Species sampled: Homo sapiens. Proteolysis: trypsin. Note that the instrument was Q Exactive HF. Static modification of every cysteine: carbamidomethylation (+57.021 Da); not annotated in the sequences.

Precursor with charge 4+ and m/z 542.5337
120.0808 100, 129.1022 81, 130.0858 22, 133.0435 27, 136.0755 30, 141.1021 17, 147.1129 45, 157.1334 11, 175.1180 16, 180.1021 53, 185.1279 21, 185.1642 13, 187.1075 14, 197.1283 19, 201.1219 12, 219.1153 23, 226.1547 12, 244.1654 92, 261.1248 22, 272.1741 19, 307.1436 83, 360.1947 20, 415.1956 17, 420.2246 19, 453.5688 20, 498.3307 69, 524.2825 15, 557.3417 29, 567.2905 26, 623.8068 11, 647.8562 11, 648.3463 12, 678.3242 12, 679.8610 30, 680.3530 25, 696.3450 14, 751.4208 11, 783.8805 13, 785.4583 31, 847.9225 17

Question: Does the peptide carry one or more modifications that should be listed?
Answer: Yes. Modification(s): oxidation on M2.

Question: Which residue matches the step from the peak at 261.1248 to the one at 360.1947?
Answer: Peak-to-peak difference 99.0699; matches valine (V), residue mass 99.0684.

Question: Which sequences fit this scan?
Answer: IM[+15.9949]VIKDIEREDIEFICK, 99%

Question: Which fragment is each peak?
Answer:
* 120.0808 = F immonium
* 129.1022 = y1-H2O
* 130.0858 = y1-NH3
* 133.0435 = C(cam) immonium
* 147.1129 = y1
* 197.1283 = b2-CH4SO
* 261.1248 = b2
* 307.1436 = y2
* 360.1947 = b3
* 415.1956 = int. ERE
* 420.2246 = y3
* 453.5688 = b11(3+)
* 567.2905 = y4
* 678.3242 = y5-H2O
* 679.8610 = b11(2+)
* 696.3450 = y5
* 783.8805 = y12(2+)
* 847.9225 = y13(2+)